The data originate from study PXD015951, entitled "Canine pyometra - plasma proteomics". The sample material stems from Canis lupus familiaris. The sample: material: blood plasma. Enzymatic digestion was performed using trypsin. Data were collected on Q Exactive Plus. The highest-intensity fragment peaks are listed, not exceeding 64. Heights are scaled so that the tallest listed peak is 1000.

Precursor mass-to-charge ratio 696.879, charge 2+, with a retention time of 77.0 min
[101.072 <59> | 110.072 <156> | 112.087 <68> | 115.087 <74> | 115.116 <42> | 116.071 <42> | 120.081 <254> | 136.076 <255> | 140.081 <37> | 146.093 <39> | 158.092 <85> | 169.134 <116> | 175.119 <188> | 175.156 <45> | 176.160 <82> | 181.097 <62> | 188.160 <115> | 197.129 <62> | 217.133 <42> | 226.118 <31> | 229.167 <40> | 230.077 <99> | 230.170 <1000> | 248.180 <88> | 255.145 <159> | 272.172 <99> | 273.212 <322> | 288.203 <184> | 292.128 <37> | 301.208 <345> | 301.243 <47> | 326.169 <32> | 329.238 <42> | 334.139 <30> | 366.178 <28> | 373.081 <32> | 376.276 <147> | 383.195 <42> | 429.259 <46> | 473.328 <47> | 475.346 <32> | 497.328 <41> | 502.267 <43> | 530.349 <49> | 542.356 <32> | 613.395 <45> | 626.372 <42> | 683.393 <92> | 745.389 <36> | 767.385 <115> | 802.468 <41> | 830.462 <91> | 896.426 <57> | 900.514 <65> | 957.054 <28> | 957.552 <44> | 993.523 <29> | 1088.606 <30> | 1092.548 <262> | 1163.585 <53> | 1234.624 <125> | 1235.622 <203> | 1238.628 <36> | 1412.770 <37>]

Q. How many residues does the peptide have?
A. 10 residues.

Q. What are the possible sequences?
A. (tmt)-APVEGFYQPR 99%

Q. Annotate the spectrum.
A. 101.072 -> Imm-Q, 112.087 -> Imm-R-17, 120.081 -> Imm-F, 136.076 -> Imm-Y, 158.092 -> y1-17, 175.119 -> y1, 230.170 -> whole tag, 255.145 -> y2-17, 272.172 -> y2, 273.212 -> a1, 301.208 -> b1, 326.169 -> int PVE, 334.139 -> int EGF, 383.195 -> int PVEG, 497.328 -> b3, 626.372 -> b4, 683.393 -> b5, 767.385 -> y6, 802.468 -> a6, 830.462 -> b6, 896.426 -> y7, 993.523 -> b7, 1092.548 -> y9

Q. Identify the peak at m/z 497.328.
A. It is b3 at m/z 497.328: the first 3 residues (APV), charge 1+.